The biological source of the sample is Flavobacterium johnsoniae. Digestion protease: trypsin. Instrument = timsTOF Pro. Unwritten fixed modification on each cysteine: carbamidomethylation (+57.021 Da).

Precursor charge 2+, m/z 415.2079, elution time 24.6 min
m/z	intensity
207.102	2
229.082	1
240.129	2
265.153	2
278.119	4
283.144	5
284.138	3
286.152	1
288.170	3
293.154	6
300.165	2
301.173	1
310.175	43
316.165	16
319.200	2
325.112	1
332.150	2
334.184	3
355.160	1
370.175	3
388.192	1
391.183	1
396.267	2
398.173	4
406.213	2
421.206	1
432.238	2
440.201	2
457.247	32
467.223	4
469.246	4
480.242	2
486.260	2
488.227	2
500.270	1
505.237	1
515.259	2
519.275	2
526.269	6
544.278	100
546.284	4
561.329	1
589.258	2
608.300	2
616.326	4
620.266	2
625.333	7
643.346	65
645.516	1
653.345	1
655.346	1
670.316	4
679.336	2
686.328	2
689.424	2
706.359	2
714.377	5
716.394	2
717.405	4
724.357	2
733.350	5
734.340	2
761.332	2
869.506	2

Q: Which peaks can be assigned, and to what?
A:
293.154  y2-NH3
310.175  y2
355.160  b4-H2O
398.173  internal SFY
457.247  y3
526.269  y4-H2O
544.278  y4
625.333  y5-H2O
643.346  y5
714.377  y6

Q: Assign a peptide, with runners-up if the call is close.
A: DAVSFYK (firm)